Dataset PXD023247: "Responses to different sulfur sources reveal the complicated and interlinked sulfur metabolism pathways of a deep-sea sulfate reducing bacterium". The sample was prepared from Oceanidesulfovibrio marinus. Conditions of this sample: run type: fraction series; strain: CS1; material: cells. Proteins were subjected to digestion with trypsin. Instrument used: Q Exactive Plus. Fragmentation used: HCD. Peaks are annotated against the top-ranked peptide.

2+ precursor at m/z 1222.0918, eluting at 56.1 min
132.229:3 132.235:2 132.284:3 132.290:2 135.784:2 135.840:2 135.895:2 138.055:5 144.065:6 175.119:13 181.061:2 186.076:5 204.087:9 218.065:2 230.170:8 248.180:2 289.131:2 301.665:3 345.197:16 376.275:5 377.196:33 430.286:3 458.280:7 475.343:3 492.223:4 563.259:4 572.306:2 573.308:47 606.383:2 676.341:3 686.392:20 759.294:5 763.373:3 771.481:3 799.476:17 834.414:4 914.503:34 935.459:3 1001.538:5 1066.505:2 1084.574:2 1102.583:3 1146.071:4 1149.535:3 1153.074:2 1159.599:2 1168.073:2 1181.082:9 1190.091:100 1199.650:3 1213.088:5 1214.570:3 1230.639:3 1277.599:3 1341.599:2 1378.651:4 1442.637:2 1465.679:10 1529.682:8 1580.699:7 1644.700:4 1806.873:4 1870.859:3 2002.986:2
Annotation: {"y1": 175.12, "y3": 377.20, "y4": 492.22, "y5": 563.26, "y6": 676.34, "y7": 763.37, "y8": 834.41, "y9": 935.46, "y10": 1066.51, "y13": 1341.60, "y14": 1442.64, "y15": 1529.68, "y16": 1644.70, "y18": 1870.86, "b1": 345.20, "b2": 458.28, "b3": 573.31, "b4": 686.39, "b5": 799.48, "b6": 914.50, "b7": 1001.54, "b8": 1102.58, "b9": 1159.60, "b10": 1230.64, "y2-NH3": 289.13, "y11-CH4SO": 1149.54, "y13-CH4SO": 1277.60, "y14-CH4SO": 1378.65, "y15-CH4SO": 1465.68, "y16-CH4SO": 1580.70, "y18-CH4SO": 1806.87, "b8-H2O": 1084.57, "b18-CH4SO": 2002.99, "a2": 430.29, "a5": 771.48, "precursor-CH4SO++": 1190.09, "precursor-H2O++": 1213.09, "cleaved tag": 230.17}
Call: (tmt)-DLDLIDSTGAM(ox)MTASLADAMR
Confidence: high
Lower-ranked matches: (tmt)-DLDLIDSTGAMM(ox)TASLADAMR [very low]
Mass error: +1.9 ppm; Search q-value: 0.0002; Protein match: Glycine betaine ABC transporter substrate-binding protein (DQK91_03140, A0A6P1ZJF1); Residues: 162-182; Protein's organism: Oceanidesulfovibrio marinus; Precursor neutral mass: 2442.169 Da; Order not fixed by the main ion series: A19-M20